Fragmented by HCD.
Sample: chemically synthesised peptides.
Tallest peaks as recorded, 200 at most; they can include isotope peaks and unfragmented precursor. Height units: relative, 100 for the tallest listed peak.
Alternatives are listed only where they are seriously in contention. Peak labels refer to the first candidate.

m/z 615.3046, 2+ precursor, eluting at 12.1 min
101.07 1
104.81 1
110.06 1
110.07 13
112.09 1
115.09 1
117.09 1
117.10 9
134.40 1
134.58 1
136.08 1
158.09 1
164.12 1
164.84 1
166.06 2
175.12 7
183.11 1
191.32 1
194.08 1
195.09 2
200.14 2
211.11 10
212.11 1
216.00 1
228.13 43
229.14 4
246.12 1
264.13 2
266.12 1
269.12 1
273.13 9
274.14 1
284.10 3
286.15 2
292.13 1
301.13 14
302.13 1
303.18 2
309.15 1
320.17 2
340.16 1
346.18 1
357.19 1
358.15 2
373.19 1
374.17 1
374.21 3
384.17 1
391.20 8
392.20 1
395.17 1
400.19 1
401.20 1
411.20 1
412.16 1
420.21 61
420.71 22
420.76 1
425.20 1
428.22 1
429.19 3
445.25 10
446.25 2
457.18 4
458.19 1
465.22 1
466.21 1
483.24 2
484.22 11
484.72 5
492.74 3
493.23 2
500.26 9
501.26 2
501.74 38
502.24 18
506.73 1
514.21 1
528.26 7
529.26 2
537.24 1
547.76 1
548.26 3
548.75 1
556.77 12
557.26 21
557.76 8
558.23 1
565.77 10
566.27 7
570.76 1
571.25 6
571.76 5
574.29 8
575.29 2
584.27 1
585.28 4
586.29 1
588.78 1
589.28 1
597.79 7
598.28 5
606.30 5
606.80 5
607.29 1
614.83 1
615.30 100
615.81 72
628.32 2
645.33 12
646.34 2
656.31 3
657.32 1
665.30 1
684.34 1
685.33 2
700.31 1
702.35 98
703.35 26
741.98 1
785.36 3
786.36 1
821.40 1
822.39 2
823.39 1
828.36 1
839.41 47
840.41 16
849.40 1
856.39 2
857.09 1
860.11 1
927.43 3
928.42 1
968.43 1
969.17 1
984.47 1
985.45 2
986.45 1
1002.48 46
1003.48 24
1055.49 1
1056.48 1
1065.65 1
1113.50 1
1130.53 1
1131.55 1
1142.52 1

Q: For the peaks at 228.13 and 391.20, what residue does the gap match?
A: It works out to 163.07, which fits tyrosine (Y) (residue mass 163.06).

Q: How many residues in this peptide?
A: 11 amino acid residues.

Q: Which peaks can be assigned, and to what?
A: 175.12 is y1 | 303.18 is y2 | 374.21 is y3 | 445.25 is y4 | 574.29 is y5 | 645.33 is y6 | 702.35 is y7 | 839.41 is y8 | 420.21 is y8++ | 1002.48 is y9 | 501.74 is y9++ | 1130.53 is y10 | 565.77 is y10++ | 228.13 is b2 | 391.20 is b3 | 528.26 is b4 | 585.28 is b5 | 656.31 is b6 | 785.36 is b7 | 856.39 is b8 | 927.43 is b9 | 1055.49 is b10 | 158.09 is y1-NH3 | 286.15 is y2-NH3 | 357.19 is y3-NH3 | 428.22 is y4-NH3 | 684.34 is y7-H2O | 685.33 is y7-NH3 | 821.40 is y8-H2O | 822.39 is y8-NH3 | 984.47 is y9-H2O | 985.45 is y9-NH3 | 492.74 is y9-H2O++ | 493.23 is y9-NH3++ | 1113.50 is y10-NH3 | 556.77 is y10-H2O++ | 211.11 is b2-NH3 | 373.19 is b3-H2O | 374.17 is b3-NH3 | 200.14 is a2 | 500.26 is a4 | 628.32 is a6 | 606.30 is precursor-H2O++ | 615.30 is precursor++ | 195.09 is internal HG | 264.13 is internal QY-CO | 266.12 is internal HGA | 273.13 is internal YH-CO | 292.13 is internal QY | 301.13 is internal YH | 358.15 is internal YHG | 395.17 is internal HGAE | 429.19 is internal QYH | 101.07 is imm. Q | 110.07 is imm. H | 112.09 is imm. R-NH3 | 136.08 is imm. Y | 212.11 is b2-NH3 M+1 | 229.14 is b2 M+1 | 274.14 is internal YH-CO M+1 | 302.13 is internal YH M+1 | 392.20 is b3 M+1 | 420.71 is y8++ M+1 | 446.25 is y4 M+1 | 501.26 is a4 M+1 | 502.24 is y9++ M+1 | 529.26 is b4 M+1 | 566.27 is y10++ M+1 | 575.29 is y5 M+1 | 586.29 is b5 M+1 | 606.80 is precursor-H2O++ M+1 | 615.81 is precursor++ M+1 | 646.34 is y6 M+1 | 657.32 is b6 M+1 | 703.35 is y7 M+1 | 786.36 is b7 M+1 | 823.39 is y8-NH3 M+1 | 840.41 is y8 M+1 | 986.45 is y9-NH3 M+1 | 1003.48 is y9 M+1

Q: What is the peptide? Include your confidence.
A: VQYHGAEAAQR
Chance of being right: 99%

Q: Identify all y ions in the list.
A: y1, y2, y3, y4, y5, y6, y7, y8, y9 and y10.

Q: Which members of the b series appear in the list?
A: b2, b3, b4, b5, b6, b7, b8, b9 and b10.